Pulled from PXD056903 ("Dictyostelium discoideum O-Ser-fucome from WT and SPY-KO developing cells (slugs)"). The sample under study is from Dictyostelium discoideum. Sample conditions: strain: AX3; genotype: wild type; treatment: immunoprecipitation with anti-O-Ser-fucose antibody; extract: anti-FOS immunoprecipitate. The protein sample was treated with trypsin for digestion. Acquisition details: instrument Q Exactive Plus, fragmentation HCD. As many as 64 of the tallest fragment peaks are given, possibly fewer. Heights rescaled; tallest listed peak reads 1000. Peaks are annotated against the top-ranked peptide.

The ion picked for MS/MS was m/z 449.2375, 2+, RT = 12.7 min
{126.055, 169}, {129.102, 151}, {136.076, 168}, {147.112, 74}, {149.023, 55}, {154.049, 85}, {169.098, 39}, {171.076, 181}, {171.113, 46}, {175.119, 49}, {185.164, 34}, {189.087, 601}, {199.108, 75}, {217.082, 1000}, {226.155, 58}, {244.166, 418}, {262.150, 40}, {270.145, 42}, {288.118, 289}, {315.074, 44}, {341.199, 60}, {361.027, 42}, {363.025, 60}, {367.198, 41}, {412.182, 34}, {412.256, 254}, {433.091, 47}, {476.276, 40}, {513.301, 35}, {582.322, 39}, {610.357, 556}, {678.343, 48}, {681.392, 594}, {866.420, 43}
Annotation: y1 +K 147.112, y2 +P 244.166, y4 +PA 412.256, y5 +T 513.301, y6 +P 610.357, y7 +A 681.392, y7++ 341.199, b2 +SE 217.082, b3 +A 288.118, y1-H2O 129.102, y2-H2O 226.155, a2 189.087, internal-AP 169.098, internal-PT-CO 171.113, internal-PT 199.108, internal-APT 270.145, internal-APTP 367.198
Possible peptides:
- SEAPTPAPK	0.99
Calculated mass: 896.4603 Da
Matched intensity: 79%
Cleavages seen: 6 of 8
Protein: Dihydrolipoyllysine-residue succinyltransferase component of 2-oxoglutarate dehydrogenase complex, mitochondrial (odhB, Q869Y7)
Position in protein: 190-198
Organism: Dictyostelium discoideum